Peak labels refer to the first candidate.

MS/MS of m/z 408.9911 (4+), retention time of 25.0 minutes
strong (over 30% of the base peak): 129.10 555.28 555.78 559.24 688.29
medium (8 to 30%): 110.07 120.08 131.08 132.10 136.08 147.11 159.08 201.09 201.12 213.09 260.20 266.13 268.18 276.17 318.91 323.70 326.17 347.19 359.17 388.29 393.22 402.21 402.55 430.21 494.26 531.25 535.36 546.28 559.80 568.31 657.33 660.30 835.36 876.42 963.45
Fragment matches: 147.11 = y1+ +K, 213.09 = b2+ +PD, 326.17 = b3+ +L, 129.10 = y1-H2O+, 110.07 = H immonium
Top hit: PDLIQKGVIQHKEK, 60%

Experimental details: The study's record names Escherichia coli and Homo sapiens. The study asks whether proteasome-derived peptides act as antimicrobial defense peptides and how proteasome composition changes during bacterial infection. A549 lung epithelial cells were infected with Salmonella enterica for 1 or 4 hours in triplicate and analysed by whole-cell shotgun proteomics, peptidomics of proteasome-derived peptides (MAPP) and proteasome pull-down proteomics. Sample details: strain: A549; material: cells. Undigested sample; no protease applied. Acquired on Orbitrap Exploris 480 with HCD.